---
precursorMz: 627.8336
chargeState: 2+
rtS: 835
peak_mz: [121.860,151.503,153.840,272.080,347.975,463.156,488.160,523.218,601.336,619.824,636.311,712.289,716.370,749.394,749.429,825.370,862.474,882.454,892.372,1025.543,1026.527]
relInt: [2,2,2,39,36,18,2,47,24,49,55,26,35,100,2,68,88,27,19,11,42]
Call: AASYLLISC[Carbamidomethyl]EK - confident
Formula: C55H91N13O18S
Monoisotopic mass: 1253.6326 Da
Mass error: +16.0 ppm
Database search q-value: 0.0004
Order taken from the database: A1-S3, S8-K11
What each peak is: y6 (749.394); y7 (862.474); y5 (636.311); y4 (523.218); b6-H2O (601.336); y8 (1025.543)

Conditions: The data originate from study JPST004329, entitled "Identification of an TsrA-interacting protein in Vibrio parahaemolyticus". TsrA-His6 immobilised on Ni-NTA beads and incubated with V. parahaemolyticus lysate; bound proteins separated by SDS-PAGE, Coomassie stained, ~17 kDa band excised for LC-MS/MS protein identification. Sample details: organism: Vibrio parahaemolyticus; strain: RIMD2210633. Enzymatic digestion was performed using trypsin.